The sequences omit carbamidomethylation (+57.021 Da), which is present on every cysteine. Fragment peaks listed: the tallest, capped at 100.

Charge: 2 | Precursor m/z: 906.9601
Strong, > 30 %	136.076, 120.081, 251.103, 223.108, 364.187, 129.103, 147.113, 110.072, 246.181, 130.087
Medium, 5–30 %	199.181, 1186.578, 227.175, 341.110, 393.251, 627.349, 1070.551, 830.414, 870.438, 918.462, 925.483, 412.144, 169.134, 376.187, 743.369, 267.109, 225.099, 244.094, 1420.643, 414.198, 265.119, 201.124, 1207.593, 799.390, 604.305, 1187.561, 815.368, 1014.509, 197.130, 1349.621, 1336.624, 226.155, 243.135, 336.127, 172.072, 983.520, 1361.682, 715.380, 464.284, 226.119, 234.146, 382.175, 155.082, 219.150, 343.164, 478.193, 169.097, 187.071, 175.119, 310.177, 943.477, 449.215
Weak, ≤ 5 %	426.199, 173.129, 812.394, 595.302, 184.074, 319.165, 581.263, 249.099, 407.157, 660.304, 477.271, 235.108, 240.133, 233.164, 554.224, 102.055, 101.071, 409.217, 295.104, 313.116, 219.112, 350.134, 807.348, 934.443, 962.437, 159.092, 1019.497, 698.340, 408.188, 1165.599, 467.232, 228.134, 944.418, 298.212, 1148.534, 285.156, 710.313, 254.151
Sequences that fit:
1. SYLLEHSIAGDYAFVK, secure, 99%
Formula: C85H125N19O25 | Monoisotopic mass: 1811.9094 Da | Precursor mass error: -2.1 ppm | Share of listed intensity explained: 74% | Bonds covered: 13 of 15 | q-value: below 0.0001 | From protein: Succinyl-CoA:3-ketoacid-coenzyme A transferase (NCU06881, Q7S3H2) | Location: 193-208 | Observed mass: 1811.906 Da | Order not shown by the fragments: S1-Y2, G10-D11
Fragment matches:
m/z 136.076: immonium Y
m/z 120.081: immonium F
m/z 251.103: b2+
m/z 223.108: a2+
m/z 364.187: b3+
m/z 129.103: y1-H2O+
m/z 147.113: y1+
m/z 110.072: immonium H
m/z 246.181: y2+
m/z 130.087: y1-NH3+
m/z 199.181: int(LL-CO)
m/z 1186.578: b11+
m/z 227.175: int(LL)
m/z 393.251: y3+
m/z 627.349: y5+
m/z 1070.551: y10+
m/z 830.414: b7+
m/z 870.438: y8+
m/z 925.483: b8-H2O+
m/z 743.369: b6+
m/z 267.109: int(EH)
m/z 225.099: int(HS)
m/z 244.094: int(AGD)
m/z 201.124: int(SI)
m/z 1207.593: y11+
m/z 799.390: y7+
m/z 604.305: y11++
m/z 1014.509: b9+
m/z 1349.621: b12+
m/z 243.135: int(LE)
m/z 983.520: y9+
m/z 715.380: a6+
m/z 464.284: y4+
m/z 382.175: int(YAF)
m/z 943.477: b8+
m/z 173.129: int(SI-CO)
m/z 812.394: b7-H2O+
m/z 595.302: y11-H2O++
m/z 249.099: int(EH-H2O)
m/z 407.157: int(AGDY)
m/z 660.304: y12-NH3++
m/z 477.271: b4+
m/z 235.108: int(YA)
m/z 102.055: immonium E
m/z 409.217: int(HSIA)
m/z 219.112: int(AF)
m/z 350.134: int(DYA)

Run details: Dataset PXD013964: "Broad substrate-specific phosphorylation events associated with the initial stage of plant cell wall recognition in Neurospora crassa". Sample: Neurospora crassa. Conditions of this sample: strain: FGSC 2489; genotype: wild type; medium: Vogel's salts, pre-grown on 2% sucrose; treatment: D-galacturonic acid + L-rhamnose; dose: 1 mM each; time: 2 minute. Cleavage enzyme: trypsin. Analysis was carried out on Q Exactive.